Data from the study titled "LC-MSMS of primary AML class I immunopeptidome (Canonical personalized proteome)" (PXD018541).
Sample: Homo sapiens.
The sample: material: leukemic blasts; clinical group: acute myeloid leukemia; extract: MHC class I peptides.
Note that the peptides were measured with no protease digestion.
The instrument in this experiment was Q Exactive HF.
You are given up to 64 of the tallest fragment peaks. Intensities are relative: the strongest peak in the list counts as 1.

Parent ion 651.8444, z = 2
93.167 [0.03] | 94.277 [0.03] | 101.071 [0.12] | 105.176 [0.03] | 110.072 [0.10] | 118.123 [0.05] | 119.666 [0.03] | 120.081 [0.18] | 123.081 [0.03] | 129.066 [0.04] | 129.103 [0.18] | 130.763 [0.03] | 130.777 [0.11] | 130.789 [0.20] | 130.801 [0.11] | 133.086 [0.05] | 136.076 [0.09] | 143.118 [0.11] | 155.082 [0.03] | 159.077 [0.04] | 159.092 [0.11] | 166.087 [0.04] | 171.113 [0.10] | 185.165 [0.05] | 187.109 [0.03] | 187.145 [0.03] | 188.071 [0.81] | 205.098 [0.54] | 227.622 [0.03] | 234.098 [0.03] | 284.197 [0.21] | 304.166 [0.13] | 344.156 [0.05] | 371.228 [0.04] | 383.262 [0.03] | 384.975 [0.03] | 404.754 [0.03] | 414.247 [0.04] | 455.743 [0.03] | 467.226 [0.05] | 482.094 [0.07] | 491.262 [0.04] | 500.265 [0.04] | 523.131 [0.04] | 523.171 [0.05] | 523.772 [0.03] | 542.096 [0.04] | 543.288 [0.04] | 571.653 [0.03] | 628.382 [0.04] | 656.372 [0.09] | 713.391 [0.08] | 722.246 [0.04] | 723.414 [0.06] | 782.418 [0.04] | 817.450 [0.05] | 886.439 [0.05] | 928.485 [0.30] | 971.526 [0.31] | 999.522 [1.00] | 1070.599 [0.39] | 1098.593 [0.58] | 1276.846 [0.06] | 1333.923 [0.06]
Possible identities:
- GTVREIGSQAVW (prob. 0.99)
Modifications: none
Mass error: +1.1 ppm
Share of listed intensity explained: 56%
Backbone bonds with an ion: 8 of 11
Protein match: Anaphase-promoting complex subunit 10 (ANAPC10, Q9UM13)
Stretches of unproven order: G1-T2, V3-R4, S8-Q9
Peaks accounted for: 101.071: immonium Q, 143.118: internal-IG-28, 159.077: b2, 159.092: immonium W, 171.113: internal-IG, 205.098: y1, 304.166: y2, 344.156: internal-GSQA, 414.247: b4, 455.743: b9-18^2+, 491.262: b10-18^2+, 500.265: b10^2+, 543.288: b5, 628.382: a6, 656.372: b6, 713.391: b7, 782.418: b8-18, 928.485: b9, 971.526: a10, 999.522: b10, 1070.599: a11, 1098.593: b11